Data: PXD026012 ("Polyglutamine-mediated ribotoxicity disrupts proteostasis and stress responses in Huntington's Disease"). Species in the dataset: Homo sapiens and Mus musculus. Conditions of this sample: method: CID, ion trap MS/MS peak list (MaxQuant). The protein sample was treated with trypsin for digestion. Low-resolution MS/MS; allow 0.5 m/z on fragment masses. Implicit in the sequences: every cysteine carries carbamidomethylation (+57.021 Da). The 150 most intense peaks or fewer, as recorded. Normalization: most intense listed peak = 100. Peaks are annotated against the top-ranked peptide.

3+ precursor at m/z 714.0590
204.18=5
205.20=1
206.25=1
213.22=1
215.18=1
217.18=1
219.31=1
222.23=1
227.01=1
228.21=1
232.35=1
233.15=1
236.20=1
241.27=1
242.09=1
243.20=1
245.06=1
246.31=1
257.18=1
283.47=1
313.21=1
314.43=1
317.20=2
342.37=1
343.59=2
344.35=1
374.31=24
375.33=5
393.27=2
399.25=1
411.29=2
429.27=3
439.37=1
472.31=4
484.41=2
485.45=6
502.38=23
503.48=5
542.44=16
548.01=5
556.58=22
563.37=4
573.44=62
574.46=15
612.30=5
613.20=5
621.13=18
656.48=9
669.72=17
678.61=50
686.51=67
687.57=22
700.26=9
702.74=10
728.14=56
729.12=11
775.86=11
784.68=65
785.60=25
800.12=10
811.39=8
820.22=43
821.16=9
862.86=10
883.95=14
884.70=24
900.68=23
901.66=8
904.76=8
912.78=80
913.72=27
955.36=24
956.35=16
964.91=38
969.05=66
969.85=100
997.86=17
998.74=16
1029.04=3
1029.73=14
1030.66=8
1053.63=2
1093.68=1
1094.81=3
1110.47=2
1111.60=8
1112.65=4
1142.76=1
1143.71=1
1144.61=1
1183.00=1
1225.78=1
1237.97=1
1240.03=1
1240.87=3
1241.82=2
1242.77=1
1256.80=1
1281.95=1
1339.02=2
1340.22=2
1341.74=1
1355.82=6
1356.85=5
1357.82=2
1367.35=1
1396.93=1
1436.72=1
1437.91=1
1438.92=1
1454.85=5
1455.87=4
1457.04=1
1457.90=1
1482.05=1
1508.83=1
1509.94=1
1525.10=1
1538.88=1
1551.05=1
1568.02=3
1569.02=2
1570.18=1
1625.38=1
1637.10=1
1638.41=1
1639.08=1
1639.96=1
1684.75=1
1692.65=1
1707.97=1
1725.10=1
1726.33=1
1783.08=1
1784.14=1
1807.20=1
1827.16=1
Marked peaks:
* 204.18 = y2
* 317.20 = y3
* 374.31 = y4
* 502.38 = y5
* 573.44 = y6
* 686.51 = y7
* 785.60 = y8
* 900.68 = y9
* 1029.73 = y10
* 800.12 = y15^2
* 964.91 = y18^2
* 429.27 = b4
* 542.44 = b5
* 656.48 = b6
* 1111.60 = b10
* 556.58 = b10^2
* 1240.87 = b11
* 621.13 = b11^2
* 1355.82 = b12
* 678.61 = b12^2
* 1454.85 = b13
* 728.14 = b13^2
* 1568.02 = b14
* 784.68 = b14^2
* 820.22 = b15^2
* 883.95 = b16^2
* 912.78 = b17^2
* 969.05 = b18^2
* 997.86 = b19^2
* 484.41 = y5-18
* 485.45 = y5-17
* 669.72 = b12-18^2
* 775.86 = b14-18^2 or b14-17^2
* 811.39 = b15-18^2 or b15-17^2
* 375.33 = y4 M+1
* 503.48 = y5 M+1
* 574.46 = y6 M+1
* 687.57 = y7 M+1
* 901.66 = y9 M+1
* 1030.66 = y10 M+1
* 1112.65 = b10 M+1
* 1241.82 = b11 M+1
* 1356.85 = b12 M+1
* 1455.87 = b13 M+1
* 1569.02 = b14 M+1
Peptide: VISELNGK(+43.01)NIEDVIAQGIGK, fairly high
Elemental formula: C92H158N26O32
Error: +0.8 ppm
Bonds covered: 14 of 19
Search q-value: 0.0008
Source protein: Large ribosomal subunit protein P2 (RPLP2, P05387)
Position in protein: 42-61
Taxon: Homo sapiens
Precursor neutral mass: 2139.155 Da
Stretches of unproven order: V1-I2, S3-E4, G7-I10